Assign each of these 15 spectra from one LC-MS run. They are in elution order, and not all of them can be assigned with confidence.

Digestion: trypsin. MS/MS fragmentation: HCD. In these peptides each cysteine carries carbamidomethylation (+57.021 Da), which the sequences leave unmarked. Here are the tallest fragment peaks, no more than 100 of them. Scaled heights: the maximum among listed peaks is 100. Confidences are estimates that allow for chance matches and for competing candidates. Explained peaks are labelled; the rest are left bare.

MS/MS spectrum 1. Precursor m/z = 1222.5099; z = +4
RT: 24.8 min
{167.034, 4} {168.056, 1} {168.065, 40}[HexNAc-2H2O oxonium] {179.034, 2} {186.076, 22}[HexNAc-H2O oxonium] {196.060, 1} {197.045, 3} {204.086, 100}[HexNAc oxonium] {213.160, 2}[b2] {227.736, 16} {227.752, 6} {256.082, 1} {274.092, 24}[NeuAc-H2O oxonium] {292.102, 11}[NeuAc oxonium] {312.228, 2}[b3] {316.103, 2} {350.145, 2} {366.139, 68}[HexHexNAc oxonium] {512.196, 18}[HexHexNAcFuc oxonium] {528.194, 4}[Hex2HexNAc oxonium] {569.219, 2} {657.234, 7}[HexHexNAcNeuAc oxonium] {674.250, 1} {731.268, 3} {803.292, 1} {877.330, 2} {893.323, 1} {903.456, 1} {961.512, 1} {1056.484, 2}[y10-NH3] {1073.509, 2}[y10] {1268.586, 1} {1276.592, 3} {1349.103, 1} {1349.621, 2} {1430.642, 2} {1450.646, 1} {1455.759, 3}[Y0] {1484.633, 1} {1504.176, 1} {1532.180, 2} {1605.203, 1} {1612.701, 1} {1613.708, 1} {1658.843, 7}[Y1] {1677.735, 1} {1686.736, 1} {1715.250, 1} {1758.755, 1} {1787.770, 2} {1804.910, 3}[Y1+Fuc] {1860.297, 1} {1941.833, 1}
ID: VLVAPPSEEANTTK, glycosylated (about 3430 Da of glycan, composition uncertain), taking the precursor as the M+1 isotope peak
Certainty: high
Measured neutral mass: 4886.010 Da

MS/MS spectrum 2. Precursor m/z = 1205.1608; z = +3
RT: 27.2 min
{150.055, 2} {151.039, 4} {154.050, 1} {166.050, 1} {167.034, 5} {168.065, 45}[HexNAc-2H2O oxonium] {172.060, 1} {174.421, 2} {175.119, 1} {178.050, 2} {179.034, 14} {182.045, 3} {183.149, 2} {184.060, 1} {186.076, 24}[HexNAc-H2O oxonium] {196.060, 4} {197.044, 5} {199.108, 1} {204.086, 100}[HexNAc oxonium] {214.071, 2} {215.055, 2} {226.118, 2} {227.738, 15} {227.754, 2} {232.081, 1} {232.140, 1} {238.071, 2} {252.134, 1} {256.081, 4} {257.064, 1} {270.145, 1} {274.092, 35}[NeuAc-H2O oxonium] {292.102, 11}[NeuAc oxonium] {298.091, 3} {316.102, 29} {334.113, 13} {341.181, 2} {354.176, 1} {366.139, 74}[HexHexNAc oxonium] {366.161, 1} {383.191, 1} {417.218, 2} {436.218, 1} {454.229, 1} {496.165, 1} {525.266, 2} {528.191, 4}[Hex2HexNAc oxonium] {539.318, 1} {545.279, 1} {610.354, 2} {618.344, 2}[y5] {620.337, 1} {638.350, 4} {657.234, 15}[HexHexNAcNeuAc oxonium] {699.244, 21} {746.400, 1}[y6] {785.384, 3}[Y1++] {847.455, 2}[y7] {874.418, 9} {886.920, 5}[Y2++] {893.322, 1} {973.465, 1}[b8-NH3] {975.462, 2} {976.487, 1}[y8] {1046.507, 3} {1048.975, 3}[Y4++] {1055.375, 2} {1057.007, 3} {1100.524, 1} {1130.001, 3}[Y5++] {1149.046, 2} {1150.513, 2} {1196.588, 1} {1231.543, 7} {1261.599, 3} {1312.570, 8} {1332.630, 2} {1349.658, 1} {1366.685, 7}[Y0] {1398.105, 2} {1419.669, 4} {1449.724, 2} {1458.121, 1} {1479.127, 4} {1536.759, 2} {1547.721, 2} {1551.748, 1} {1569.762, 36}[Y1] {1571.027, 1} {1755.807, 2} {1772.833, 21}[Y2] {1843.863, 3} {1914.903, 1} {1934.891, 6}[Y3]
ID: YLN(HexNAc5Hex4NeuAc2)ETQQLTEK picked at isotope +1
Certainty: high
Molecular formula: C145H234N22O83 | Monoisotopic mass: 3611.4766 Da | Share of listed intensity explained: 62% | Cleavages seen: 4 of 10 | Measured neutral mass: 3612.461 Da (M+1 peak) | Order not shown by the fragments: Y1-N3, Q7-K11

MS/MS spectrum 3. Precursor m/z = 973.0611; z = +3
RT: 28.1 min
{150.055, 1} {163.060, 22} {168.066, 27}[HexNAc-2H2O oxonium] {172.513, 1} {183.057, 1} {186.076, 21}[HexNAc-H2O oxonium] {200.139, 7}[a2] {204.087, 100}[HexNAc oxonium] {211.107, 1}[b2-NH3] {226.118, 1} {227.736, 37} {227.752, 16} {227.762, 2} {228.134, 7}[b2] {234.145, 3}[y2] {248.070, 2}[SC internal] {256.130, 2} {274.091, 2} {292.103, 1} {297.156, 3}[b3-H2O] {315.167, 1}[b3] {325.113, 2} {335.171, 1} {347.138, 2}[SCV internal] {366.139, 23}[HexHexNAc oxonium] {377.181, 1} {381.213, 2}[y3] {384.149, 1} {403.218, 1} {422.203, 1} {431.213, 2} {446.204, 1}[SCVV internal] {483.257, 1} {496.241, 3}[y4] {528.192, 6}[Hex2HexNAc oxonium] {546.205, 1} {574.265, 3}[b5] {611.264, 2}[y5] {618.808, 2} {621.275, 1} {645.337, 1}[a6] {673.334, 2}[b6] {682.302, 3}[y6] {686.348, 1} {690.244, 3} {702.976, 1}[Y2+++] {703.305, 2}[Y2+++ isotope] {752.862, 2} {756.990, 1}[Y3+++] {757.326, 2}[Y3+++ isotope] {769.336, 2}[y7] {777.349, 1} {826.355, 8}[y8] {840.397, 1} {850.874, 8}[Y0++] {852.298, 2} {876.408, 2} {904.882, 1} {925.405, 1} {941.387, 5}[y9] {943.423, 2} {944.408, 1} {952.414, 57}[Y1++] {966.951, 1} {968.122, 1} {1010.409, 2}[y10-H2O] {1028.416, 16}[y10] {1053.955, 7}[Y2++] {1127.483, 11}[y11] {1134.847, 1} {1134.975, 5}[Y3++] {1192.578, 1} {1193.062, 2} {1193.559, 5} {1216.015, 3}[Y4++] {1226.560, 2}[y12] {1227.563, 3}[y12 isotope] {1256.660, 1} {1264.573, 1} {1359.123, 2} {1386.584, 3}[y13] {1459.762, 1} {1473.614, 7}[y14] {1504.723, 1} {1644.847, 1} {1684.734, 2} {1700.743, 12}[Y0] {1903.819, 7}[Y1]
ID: NISCVVSDGSADDFSK with an N-glycan of about 1216 Da, composition not settled
Certainty: high
Measured neutral mass: 2916.161 Da

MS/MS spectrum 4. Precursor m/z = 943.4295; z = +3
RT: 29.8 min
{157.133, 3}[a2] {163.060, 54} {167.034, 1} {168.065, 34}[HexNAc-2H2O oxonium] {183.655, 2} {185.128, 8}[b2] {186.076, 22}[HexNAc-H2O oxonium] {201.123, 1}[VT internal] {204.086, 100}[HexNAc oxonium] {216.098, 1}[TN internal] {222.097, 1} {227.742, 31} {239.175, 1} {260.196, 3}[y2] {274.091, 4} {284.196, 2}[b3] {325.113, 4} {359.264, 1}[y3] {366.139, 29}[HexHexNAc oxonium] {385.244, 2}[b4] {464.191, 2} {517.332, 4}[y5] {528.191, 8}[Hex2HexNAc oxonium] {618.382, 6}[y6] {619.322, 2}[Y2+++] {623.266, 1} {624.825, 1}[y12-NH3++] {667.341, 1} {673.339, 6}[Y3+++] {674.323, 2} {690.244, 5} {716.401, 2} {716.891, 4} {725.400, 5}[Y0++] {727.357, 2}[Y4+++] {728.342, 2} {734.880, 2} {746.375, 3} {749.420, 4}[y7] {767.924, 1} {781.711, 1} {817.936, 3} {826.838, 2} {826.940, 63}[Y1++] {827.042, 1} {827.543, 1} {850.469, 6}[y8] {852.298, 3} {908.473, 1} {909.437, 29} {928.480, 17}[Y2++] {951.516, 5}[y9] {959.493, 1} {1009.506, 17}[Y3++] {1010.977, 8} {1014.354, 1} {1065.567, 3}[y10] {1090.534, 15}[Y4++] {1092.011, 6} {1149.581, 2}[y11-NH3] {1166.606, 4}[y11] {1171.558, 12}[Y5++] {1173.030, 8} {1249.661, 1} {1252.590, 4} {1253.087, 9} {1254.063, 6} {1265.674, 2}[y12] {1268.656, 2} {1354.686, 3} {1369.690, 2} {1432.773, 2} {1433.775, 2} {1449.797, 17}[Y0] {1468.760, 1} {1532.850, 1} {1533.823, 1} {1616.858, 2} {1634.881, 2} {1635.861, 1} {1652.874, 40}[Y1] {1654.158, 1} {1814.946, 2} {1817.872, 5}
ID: LAVTN(HexNAc2Hex6)TTMTGTVLK
Certainty: high
Molecular formula: C114H198N18O61S | Monoisotopic mass: 2827.2666 Da | Error: +0.0 ppm | Share of listed intensity explained: 66% | Cleavages seen: 10 of 13 | Measured neutral mass: 2827.267 Da | Order not shown by the fragments: L1-A2, G10-T11, L13-K14

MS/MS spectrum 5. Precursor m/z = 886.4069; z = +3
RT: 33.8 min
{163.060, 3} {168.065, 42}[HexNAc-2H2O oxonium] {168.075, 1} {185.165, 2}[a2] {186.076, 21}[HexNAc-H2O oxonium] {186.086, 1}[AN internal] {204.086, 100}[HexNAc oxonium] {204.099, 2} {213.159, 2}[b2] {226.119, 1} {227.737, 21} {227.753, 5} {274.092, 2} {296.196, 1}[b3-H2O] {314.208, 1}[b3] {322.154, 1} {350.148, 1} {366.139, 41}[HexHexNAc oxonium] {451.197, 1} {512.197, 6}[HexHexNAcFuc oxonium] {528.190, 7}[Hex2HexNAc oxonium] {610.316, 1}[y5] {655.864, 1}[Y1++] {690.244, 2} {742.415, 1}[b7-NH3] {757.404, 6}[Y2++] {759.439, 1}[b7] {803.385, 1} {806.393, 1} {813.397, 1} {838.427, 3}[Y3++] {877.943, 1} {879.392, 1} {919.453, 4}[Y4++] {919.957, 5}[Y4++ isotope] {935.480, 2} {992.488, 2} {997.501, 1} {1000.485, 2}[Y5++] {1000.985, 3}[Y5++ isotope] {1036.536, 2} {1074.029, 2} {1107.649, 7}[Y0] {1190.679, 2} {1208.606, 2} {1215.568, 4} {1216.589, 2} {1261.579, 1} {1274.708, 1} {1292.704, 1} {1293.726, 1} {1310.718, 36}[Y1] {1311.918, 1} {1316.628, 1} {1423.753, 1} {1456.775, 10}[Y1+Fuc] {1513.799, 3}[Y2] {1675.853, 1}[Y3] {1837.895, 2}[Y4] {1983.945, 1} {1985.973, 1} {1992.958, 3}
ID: VLTLANFTTK carrying about 1550 Da of N-glycan of unsettled composition
Certainty: high
Measured neutral mass: 2656.199 Da

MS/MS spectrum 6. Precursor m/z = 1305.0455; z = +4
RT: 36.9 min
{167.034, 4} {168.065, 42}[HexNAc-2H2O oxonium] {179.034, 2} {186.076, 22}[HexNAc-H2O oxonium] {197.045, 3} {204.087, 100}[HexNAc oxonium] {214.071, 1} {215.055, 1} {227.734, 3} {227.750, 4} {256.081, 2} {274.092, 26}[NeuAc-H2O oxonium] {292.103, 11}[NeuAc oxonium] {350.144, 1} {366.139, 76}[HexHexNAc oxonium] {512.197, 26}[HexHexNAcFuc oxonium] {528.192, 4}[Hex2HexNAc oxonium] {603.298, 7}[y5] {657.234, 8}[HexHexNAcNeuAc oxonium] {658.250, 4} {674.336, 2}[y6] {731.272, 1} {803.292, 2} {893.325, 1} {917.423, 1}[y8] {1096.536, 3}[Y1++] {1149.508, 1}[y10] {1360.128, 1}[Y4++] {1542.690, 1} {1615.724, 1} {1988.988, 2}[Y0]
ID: AVISLLNETMNEAPEETK, glycosylated (about 3227 Da of glycan, composition uncertain), taking the precursor as the M+1 isotope peak
Certainty: high
Measured neutral mass: 5216.153 Da

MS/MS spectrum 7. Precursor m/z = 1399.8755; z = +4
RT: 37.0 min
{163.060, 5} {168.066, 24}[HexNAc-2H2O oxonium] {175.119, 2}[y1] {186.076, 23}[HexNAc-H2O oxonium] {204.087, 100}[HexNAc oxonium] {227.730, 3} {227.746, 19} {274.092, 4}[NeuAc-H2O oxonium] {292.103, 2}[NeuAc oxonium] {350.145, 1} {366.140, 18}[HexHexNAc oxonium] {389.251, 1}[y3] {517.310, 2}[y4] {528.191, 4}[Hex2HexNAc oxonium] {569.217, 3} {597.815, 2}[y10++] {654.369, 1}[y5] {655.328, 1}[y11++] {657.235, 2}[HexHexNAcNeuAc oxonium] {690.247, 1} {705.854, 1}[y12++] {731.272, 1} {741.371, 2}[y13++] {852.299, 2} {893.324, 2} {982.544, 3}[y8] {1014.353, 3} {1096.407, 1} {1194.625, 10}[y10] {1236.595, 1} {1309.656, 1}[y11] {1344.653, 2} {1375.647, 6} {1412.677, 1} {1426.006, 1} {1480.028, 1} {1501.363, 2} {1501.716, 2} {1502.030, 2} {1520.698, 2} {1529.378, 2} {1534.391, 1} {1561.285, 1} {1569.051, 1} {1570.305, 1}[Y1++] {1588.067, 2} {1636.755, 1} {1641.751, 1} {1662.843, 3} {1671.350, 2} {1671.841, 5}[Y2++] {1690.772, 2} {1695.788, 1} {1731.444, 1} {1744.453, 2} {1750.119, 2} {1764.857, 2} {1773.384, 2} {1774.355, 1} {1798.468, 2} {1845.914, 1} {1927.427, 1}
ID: QEDLSVGSVLLTVNATDPDSLQHQTIR plus an N-glycan near 2659 Da; its composition is open, taking the precursor as the M+1 isotope peak
Certainty: high
Measured neutral mass: 5595.473 Da

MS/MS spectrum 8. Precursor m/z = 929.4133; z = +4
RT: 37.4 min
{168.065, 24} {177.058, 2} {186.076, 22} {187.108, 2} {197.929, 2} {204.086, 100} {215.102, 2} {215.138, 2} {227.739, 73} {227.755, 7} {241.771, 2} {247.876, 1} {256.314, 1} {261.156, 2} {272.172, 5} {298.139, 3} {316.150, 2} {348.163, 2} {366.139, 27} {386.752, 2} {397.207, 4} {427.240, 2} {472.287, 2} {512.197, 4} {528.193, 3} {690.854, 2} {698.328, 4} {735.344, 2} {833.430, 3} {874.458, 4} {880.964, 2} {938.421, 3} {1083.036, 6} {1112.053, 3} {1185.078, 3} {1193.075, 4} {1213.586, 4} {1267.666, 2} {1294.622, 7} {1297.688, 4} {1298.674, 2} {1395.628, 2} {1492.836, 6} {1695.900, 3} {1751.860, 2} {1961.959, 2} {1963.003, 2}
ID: no confident match
Measured neutral mass: 3713.624 Da

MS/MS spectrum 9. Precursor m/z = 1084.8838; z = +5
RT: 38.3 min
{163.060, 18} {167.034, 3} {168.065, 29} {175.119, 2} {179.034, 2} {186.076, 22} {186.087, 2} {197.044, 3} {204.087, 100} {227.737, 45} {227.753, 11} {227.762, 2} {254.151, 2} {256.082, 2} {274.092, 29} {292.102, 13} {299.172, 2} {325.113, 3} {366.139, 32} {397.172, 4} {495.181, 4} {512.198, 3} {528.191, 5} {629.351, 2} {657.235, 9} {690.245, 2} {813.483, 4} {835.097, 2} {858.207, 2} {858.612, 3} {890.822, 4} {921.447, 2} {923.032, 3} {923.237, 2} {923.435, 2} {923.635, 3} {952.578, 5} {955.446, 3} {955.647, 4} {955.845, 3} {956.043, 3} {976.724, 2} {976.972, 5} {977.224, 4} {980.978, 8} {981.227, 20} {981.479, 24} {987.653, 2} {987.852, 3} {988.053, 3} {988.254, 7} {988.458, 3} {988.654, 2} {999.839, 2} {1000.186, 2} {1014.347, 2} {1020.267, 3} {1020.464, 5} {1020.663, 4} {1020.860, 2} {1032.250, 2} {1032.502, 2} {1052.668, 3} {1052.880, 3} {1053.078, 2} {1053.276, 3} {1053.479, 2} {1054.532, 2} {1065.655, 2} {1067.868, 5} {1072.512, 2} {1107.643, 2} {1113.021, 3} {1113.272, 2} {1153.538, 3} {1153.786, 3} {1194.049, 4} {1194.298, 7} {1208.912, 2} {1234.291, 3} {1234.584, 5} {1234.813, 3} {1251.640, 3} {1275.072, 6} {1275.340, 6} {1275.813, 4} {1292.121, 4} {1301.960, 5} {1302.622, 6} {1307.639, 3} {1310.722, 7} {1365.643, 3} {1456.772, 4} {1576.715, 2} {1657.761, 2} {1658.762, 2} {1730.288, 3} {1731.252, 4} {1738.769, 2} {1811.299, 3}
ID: no peptide assigned
Measured neutral mass: 5419.383 Da

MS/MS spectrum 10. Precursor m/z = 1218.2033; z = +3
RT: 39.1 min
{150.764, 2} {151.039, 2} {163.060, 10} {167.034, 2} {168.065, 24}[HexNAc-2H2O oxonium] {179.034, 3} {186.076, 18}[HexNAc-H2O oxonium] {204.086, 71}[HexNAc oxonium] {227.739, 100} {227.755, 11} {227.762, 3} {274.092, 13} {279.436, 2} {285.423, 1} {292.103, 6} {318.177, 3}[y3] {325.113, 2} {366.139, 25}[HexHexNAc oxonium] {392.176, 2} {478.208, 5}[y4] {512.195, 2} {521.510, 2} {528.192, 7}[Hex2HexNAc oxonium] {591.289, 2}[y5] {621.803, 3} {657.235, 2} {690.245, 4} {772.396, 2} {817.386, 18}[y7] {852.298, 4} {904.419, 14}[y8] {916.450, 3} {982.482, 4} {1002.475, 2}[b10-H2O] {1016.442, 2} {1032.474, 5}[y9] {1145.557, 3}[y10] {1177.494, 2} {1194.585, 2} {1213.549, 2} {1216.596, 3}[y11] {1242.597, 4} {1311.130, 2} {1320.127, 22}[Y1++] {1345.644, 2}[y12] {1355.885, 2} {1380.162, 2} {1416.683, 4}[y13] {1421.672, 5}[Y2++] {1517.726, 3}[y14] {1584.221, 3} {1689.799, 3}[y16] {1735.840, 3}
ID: SLGEVNFTATAEALQSPELCGNK, glycosylated (about 1216 Da of glycan, composition uncertain)
Certainty: high
Measured neutral mass: 3651.588 Da

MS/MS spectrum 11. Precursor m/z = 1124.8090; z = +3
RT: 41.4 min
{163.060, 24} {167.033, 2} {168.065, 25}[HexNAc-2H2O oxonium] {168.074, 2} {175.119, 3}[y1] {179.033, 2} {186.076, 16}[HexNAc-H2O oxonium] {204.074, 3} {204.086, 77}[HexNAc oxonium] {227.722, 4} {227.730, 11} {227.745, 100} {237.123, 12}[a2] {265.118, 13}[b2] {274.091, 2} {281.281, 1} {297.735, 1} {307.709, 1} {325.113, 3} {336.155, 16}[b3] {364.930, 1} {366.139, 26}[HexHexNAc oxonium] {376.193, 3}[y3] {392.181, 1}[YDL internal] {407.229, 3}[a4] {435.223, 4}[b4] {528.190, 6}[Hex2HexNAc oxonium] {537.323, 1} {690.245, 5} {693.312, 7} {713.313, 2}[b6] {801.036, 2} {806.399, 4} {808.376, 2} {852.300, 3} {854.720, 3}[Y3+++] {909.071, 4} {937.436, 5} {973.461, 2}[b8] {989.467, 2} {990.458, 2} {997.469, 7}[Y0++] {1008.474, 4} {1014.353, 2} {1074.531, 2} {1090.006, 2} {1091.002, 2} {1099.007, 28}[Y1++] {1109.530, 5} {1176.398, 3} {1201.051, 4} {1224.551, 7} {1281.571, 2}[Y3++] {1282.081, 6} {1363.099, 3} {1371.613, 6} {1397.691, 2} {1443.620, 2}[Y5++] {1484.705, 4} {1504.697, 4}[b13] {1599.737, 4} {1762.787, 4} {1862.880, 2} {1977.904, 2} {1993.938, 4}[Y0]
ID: TYAVYDLFDTAMIN(HexNAc2Hex6)NSR
Certainty: high
Molecular formula: C140H218N24O69S | Monoisotopic mass: 3371.4008 Da | Error: +1.3 ppm | Share of listed intensity explained: 50% | Cleavages seen: 8 of 16 | Measured neutral mass: 3371.405 Da | Order not shown by the fragments: T1-Y2, Y5-D6, L7-F8, D9-I13, N15-S16

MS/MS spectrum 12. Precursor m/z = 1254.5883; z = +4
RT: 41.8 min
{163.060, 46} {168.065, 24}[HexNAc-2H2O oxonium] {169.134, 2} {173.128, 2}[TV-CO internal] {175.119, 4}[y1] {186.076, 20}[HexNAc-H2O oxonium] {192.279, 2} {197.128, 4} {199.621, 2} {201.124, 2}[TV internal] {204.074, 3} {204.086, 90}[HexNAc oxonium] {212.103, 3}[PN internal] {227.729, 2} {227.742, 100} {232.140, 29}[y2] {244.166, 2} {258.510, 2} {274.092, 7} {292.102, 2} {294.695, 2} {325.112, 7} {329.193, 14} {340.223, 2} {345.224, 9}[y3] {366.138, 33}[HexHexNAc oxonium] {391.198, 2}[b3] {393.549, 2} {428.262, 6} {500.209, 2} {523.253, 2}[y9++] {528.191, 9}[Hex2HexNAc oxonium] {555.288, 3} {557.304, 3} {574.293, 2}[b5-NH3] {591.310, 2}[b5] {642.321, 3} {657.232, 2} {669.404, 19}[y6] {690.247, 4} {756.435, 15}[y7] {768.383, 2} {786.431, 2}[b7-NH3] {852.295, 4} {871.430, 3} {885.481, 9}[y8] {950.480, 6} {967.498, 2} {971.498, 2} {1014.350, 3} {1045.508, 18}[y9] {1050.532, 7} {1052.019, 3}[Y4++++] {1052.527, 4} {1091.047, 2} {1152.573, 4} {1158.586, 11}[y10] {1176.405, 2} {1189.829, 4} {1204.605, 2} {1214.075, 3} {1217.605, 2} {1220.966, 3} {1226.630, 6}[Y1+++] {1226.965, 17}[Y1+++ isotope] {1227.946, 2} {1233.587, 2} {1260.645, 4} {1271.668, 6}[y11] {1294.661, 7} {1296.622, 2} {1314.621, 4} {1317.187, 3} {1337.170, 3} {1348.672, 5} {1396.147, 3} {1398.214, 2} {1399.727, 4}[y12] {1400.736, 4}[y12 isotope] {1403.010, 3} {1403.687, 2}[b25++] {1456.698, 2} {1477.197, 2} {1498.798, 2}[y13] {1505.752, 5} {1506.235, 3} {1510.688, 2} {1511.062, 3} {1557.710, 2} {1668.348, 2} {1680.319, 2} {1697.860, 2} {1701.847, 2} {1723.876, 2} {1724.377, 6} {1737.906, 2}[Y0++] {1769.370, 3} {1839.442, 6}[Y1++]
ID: LNYTVLVGEKPCTVTVSDVQLLCESPNLIGR plus an N-glycan near 1541 Da; its composition is open
Certainty: high
Measured neutral mass: 5014.324 Da

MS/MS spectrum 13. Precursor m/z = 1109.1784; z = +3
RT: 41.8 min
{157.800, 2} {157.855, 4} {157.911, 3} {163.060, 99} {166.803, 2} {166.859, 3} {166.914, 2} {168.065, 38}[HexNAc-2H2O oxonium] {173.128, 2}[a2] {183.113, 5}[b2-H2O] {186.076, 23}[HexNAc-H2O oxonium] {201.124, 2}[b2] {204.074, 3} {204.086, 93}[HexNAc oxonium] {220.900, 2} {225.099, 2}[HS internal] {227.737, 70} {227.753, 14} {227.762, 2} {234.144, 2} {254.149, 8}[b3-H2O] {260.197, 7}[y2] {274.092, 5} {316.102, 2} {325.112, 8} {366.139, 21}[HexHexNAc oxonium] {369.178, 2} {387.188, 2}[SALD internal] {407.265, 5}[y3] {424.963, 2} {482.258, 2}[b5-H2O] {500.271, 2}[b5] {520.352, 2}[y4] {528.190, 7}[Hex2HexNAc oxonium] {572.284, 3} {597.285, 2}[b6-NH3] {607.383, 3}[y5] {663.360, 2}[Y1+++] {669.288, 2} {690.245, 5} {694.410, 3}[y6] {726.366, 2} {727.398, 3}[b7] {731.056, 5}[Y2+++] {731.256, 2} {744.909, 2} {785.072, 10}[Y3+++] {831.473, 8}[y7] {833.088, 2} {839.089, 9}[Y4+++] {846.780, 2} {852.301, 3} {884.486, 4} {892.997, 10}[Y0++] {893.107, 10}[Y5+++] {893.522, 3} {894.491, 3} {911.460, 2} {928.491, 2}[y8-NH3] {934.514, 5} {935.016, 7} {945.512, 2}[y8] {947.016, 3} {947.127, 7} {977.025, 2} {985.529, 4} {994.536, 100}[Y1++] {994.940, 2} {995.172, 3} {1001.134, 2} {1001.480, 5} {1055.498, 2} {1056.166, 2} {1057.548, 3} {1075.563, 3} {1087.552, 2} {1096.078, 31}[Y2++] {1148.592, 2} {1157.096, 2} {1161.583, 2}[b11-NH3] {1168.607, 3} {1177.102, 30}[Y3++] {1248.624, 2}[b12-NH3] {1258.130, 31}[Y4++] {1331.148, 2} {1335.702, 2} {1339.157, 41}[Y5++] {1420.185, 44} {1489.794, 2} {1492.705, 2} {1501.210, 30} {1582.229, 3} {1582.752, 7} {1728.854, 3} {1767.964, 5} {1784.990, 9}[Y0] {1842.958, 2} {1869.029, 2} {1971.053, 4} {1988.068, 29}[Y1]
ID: LSALDNLLNHSSIFLK carrying about 1541 Da of N-glycan of unsettled composition
Certainty: high
Measured neutral mass: 3324.513 Da

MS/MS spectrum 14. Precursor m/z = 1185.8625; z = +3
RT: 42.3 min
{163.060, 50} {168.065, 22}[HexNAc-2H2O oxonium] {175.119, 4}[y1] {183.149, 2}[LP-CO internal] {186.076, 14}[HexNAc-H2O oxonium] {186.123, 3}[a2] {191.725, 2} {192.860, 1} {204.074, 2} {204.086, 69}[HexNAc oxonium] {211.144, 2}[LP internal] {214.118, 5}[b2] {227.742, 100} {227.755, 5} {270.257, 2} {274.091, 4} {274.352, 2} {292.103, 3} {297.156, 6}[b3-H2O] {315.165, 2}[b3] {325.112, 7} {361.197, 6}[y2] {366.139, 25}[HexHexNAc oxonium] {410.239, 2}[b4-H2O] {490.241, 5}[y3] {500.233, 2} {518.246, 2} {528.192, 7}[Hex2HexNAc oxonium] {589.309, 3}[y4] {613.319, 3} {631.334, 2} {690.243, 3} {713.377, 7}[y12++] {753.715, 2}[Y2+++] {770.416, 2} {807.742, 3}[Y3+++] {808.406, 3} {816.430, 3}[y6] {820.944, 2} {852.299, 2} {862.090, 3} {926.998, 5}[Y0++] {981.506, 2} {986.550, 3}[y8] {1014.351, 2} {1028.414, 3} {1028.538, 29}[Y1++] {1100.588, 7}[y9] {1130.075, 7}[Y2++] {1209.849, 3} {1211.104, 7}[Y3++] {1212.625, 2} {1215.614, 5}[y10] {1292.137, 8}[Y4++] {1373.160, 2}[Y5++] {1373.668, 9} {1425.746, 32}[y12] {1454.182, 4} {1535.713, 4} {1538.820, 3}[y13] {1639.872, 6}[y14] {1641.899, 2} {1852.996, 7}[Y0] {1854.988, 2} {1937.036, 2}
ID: NVTLPIDNGLNLVEWR, glycosylated (about 1703 Da of glycan, composition uncertain)
Certainty: high
Measured neutral mass: 3554.566 Da

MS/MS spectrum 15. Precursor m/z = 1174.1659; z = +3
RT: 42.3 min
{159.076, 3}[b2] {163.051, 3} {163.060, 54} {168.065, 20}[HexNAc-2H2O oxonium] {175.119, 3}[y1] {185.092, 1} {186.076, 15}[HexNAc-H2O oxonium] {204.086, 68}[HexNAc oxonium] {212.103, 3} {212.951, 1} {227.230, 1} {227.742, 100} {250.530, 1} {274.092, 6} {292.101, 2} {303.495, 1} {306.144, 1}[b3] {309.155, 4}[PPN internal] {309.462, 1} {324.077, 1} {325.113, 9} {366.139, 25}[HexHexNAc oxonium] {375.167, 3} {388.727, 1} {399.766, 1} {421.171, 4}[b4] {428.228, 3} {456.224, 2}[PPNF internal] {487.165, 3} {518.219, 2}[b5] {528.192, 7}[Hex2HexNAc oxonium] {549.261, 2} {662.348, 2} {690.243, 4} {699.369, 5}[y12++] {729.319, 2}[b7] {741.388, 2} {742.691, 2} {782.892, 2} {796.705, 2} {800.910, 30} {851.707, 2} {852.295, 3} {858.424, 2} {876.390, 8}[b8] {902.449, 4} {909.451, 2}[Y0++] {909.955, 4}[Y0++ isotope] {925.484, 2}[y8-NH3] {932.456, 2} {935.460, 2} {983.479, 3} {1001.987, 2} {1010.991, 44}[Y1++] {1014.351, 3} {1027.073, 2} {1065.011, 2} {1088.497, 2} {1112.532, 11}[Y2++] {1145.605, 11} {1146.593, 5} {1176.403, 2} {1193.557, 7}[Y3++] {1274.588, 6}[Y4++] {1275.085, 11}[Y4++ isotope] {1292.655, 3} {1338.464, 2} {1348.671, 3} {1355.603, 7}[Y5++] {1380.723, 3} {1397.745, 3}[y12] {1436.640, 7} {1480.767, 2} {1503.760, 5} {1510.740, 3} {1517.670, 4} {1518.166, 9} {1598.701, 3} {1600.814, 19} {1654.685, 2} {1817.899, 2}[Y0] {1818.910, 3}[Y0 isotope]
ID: SAFDPPNFPICLLGNR with an N-glycan of about 1703 Da, composition not settled
Certainty: high
Measured neutral mass: 3519.476 Da